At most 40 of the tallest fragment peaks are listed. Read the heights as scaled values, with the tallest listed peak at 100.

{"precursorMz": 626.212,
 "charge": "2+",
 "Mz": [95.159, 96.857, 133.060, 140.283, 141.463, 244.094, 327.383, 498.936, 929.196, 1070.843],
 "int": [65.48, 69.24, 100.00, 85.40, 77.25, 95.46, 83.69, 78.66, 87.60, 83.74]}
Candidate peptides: no reliable match
Measured neutral mass: 1250.409 Da

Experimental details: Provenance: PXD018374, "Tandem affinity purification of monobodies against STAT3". Derived from Homo sapiens. MS/MS acquired on Q Exactive.